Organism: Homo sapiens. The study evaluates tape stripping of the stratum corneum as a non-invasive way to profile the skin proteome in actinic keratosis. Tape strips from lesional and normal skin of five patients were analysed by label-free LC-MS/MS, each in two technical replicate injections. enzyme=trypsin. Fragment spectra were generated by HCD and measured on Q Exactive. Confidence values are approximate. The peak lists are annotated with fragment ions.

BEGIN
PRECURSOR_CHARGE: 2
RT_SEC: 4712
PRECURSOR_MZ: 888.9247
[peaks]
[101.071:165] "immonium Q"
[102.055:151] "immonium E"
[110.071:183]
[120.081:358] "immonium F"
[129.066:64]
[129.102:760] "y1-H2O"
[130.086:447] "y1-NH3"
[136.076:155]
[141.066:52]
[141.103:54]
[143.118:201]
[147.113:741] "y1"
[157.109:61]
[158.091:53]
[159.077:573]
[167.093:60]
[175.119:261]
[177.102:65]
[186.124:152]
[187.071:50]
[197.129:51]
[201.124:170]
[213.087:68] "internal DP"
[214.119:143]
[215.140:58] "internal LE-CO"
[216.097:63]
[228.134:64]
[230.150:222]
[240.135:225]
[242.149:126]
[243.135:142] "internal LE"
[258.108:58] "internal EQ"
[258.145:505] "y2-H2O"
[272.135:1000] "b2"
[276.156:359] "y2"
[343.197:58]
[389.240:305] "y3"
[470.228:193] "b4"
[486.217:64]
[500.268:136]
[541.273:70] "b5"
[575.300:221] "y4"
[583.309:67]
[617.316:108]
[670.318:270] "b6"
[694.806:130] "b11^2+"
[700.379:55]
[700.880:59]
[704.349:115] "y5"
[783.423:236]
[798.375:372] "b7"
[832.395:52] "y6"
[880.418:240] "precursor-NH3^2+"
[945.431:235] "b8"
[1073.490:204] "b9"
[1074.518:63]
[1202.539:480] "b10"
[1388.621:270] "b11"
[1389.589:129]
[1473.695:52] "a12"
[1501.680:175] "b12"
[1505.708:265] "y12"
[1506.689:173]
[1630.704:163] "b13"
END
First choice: RDPTAEQFQEE[Carbamidomethyl]LEK
P(correct): 90%
Mods: carbamidomethylation on E11 | Chemical formula: C75H117N21O29 | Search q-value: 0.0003 | Protein: Caspase-14 (CASP14, P31944) | Position in protein: 54-67 | Protein's organism: Homo sapiens